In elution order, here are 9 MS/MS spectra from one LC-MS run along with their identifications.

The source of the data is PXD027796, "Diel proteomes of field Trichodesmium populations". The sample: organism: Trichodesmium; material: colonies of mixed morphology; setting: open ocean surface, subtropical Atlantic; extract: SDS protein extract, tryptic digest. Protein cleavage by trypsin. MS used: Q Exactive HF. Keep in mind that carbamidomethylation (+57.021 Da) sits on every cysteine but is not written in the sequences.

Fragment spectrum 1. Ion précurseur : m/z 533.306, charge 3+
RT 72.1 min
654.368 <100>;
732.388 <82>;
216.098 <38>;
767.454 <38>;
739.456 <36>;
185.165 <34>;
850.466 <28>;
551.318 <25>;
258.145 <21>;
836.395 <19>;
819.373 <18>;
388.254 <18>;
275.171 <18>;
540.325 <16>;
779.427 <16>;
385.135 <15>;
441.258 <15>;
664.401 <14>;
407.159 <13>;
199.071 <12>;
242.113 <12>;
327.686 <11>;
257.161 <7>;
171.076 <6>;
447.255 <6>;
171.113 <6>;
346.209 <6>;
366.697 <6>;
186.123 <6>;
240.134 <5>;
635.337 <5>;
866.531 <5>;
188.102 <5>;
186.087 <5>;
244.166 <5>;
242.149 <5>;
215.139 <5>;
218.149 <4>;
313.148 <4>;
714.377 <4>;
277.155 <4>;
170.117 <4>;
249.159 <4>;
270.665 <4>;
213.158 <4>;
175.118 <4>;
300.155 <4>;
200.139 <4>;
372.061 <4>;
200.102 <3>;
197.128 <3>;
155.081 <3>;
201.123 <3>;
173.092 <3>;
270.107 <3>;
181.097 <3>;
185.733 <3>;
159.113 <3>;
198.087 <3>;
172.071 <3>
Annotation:
- int AV, 171.113
- int IV-CO, 185.165
- int VP, 197.128
- int GAA, 200.102
- y2-H2O, 200.139
- y2-NH3, 201.123
- int IV, 213.158
- y2, 218.149
- int AAV, 242.149
- b6++, 270.665
- b7++, 327.686
- y4, 346.209
- y8++, 366.697
- b5, 441.258
- y5, 447.255
- b6, 540.325
- y7, 635.337
- b7, 654.368
- y8-H2O, 714.377
- y8, 732.388
- a8, 739.456
- b8, 767.454
- b9, 866.531
Sequence: ARAAAVNIVPTSTGAAK [confident]
Modifications: none
Elemental formula: C68H120N22O22
Share of listed intensity explained: 53%

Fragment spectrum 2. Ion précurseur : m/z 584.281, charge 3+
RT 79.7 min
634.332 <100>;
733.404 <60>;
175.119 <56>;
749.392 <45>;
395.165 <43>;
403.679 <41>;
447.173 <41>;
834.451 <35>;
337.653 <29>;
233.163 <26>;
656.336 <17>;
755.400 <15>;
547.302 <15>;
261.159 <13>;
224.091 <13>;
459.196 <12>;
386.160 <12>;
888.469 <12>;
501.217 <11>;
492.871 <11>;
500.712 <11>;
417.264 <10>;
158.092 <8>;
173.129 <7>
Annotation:
- y1-NH3, 158.092
- y1, 175.119
- b4++, 224.091
- b6++, 337.653
- b7-H2O++, 386.160
- b7++, 395.165
- b4, 447.173
- b8++, 459.196
- b9-H2O++, 500.712
- b9-H2O++ isotope, 501.217
- y4, 547.302
- y5, 634.332
- y6, 733.404
- y7, 834.451
Sequence: HGDHLNDQTVSLCVR [confident]
Modifications: only the fixed ones
Elemental formula: C71H115N25O25S
Share of listed intensity explained: 69%

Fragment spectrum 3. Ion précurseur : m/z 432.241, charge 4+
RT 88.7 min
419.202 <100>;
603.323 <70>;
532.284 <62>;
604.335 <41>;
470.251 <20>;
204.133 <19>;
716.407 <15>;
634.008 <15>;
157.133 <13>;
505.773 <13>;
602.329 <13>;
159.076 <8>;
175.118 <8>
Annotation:
- y2, 204.133
- b3, 419.202
- y9++, 470.251
- y10++, 505.773
- b4, 532.284
- b5, 603.323
- b6, 716.407
Sequence: RFDIALAGGQDHLKGK [fairly confident]
Modifications: none
Elemental formula: C76H124N24O22
Share of listed intensity explained: 75%

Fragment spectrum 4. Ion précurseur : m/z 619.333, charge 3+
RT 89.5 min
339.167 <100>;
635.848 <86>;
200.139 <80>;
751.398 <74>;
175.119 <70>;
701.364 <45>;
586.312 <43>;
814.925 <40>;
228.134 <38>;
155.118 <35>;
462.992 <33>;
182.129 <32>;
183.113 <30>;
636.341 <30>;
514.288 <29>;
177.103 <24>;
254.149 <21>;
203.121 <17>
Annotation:
- y1, 175.119
- a2, 200.139
- b2, 228.134
- b3-NH3, 339.167
- y10++, 514.288
- b5, 586.312
- y13++, 635.848
- y14++, 701.364
- y16++, 814.925
Sequence: QVQVMVSGPGAGRETAIR [fairly confident]
Modifications: none
Elemental formula: C77H134N26O25S
Share of listed intensity explained: 64%

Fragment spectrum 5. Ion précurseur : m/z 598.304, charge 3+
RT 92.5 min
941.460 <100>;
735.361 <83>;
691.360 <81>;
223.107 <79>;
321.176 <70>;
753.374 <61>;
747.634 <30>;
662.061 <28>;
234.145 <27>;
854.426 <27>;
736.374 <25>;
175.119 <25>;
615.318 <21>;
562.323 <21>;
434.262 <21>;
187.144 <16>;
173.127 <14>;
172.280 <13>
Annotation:
- y2, 234.145
- y3, 321.176
- y4, 434.262
- y5, 562.323
- y6, 691.360
- b7-H2O, 735.361
- b7, 753.374
- y7, 854.426
- y8, 941.460
Sequence: KSATTYTVSYEQLSSK [confident]
Modifications: none
Elemental formula: C78H125N19O29
Share of listed intensity explained: 66%

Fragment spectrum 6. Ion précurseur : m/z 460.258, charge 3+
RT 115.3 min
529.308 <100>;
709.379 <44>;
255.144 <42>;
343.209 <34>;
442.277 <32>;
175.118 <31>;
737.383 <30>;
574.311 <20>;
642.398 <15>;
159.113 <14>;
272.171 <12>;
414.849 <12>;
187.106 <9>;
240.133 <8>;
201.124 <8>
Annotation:
- int SV-CO, 159.113
- y1, 175.118
- int SV, 187.106
- int LS, 201.124
- y2-NH3, 255.144
- y2, 272.171
- y3, 343.209
- y4, 442.277
- y5, 529.308
- b5, 574.311
- y6, 642.398
- a6, 709.379
- b6, 737.383
Sequence: GNRVFYLSVAPR [confident]
Modifications: none
Elemental formula: C63H99N19O16
Share of listed intensity explained: 95%

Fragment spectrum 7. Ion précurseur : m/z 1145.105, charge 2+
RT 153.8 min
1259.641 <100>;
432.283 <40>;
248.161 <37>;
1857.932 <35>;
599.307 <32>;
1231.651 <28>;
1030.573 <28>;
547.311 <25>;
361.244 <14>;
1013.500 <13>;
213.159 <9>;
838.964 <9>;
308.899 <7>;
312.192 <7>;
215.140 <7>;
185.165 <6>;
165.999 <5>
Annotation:
- a2, 185.165
- b2, 213.159
- int TI, 215.140
- y2, 248.161
- y3, 361.244
- y4, 432.283
- y5, 547.311
- int PTATID, 599.307
- b10, 1013.500
- y10, 1030.573
- b12, 1259.641
- b18, 1857.932
Sequence: IVSQADARGDFVPTATIDALTK [fairly confident]
Modifications: none
Elemental formula: C100H165N27O34
Share of listed intensity explained: 86%

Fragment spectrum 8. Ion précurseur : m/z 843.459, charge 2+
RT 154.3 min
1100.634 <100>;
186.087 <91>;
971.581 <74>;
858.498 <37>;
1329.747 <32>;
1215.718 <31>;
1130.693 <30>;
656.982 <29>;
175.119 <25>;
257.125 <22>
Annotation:
- y1, 175.119
- b2, 186.087
- b3, 257.125
- y7, 858.498
- y8, 971.581
- y9, 1100.634
Sequence: GQATDIEIEAKEILR [fairly confident]
Modifications: none
Elemental formula: C72H124N20O26
Share of listed intensity explained: 74%

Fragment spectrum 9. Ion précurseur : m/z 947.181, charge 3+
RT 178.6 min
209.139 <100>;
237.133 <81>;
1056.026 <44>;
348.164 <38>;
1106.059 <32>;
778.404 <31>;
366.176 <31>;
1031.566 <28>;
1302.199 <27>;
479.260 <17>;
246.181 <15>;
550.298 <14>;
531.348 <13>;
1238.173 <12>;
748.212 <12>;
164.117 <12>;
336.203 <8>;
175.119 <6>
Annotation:
- a2, 209.139
- b2, 237.133
- y2, 246.181
- b3-H2O, 348.164
- b3, 366.176
- b4, 479.260
- y5, 531.348
- b5, 550.298
- b7, 778.404
- y19++, 1031.566
- b19++, 1056.026
- y24++, 1302.199
Sequence: HVEIALDHRPNIIIDDGSDVVATLVK [fairly confident]
Modifications: none
Elemental formula: C125H207N35O40
Share of listed intensity explained: 84%